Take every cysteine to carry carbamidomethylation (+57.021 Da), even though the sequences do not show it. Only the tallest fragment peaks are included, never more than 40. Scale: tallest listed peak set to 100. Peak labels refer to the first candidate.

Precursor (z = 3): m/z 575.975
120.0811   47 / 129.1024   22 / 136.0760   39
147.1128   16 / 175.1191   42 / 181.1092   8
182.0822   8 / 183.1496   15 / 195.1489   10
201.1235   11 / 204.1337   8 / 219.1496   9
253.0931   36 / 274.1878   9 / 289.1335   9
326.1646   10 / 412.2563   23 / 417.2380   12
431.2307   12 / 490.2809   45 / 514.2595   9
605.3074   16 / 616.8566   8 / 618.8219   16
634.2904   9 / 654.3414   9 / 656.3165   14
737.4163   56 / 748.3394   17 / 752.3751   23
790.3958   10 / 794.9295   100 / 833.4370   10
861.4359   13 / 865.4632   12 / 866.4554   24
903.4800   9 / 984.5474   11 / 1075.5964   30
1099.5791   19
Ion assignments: 175.1191 y(1)+ +R, 490.2809 y(4)+ +AIM, 605.3074 y(5)+ +D, 752.3751 y(6)+ +F, 865.4632 y(7)+ +I, 1075.5964 y(9)+ +PI, 737.4163 y(12)++ +LER, 794.9295 y(13)++ +D, 253.0931 b(2)+ +HD, 326.1646 b(5)++ +LER, 431.2307 b(7)++ +PI, 618.8219 b(10)++ +IFD, 654.3414 b(11)++ +A, 289.1335 y(2)-NH3+, 634.2904 b(5)-NH3+, 514.2595 internal-DLER, 120.0811 immonium F
Match: HDLERPIIFDAIMR (almost certain, 99%)
Modified residues: none; Monoisotopic mass: 1724.9032 Da; Precursor neutral mass: 1724.903 Da

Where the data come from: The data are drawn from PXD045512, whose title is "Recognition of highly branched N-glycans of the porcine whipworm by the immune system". Source organism: Trichuris suis. Proteolysis: trypsin. Analysis was carried out on Q Exactive.